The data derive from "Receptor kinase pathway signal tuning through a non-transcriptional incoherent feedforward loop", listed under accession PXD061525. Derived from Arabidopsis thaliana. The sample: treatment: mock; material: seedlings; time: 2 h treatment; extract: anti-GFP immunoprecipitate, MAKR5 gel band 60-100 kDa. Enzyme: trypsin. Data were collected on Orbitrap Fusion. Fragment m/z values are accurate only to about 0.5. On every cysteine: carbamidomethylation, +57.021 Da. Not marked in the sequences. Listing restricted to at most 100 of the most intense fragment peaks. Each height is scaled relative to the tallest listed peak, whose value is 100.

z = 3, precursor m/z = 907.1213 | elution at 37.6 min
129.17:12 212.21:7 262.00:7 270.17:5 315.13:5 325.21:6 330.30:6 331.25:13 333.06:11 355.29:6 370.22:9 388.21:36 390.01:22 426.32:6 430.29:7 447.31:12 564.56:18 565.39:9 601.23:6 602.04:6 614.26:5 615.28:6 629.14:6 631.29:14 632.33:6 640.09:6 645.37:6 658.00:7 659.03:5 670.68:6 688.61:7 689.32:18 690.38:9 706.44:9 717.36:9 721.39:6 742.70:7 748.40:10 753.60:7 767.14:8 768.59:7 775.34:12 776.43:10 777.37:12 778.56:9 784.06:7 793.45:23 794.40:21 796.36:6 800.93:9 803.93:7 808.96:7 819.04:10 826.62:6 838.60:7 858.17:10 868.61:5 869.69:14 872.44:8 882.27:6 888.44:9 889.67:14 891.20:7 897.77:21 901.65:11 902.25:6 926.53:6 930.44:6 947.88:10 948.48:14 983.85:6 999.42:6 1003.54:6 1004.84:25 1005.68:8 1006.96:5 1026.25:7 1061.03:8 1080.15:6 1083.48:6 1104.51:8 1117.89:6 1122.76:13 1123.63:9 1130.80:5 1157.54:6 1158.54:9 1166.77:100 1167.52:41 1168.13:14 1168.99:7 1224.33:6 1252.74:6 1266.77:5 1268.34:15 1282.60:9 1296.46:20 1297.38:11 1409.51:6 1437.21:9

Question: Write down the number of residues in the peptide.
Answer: Residues: 26.

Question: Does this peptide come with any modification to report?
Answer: No modifications to list.

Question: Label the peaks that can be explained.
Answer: y(2) +RR 331.25, y(6)^2 390.01, y(7)^2 +D 447.31, y(9)^2 +AY 564.56, y(17)^2 897.77, y(18)^2 +T 947.88, y(19)^2 +L 1004.84, y(20)^2 +L 1061.03, y(22)^2 +PN 1166.77, y(25)^2 +GSD 1296.46, b(4) 388.21, b(9) 926.53, b(13) 1266.77, y(17)-H2O^2 888.44, b(4)-H2O 370.22

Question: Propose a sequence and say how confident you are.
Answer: KGSDPNLLTGAIVGGPDAYDNFADRR
Probability correct: 99%

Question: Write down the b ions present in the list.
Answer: b4, b9 and b13.

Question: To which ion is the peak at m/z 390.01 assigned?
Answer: At m/z 390.01 the ion is y(6)^2, which denotes the last 6 residues (NFADRR), charge 2+.

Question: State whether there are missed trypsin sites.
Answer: Number missed: 2, directly after K1 and R25.

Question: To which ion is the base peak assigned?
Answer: Ion y(22)^2 is the peak at m/z 1166.77: the last 22 residues (PNLLTGAIVGGPDAYDNFADRR), charge 2+.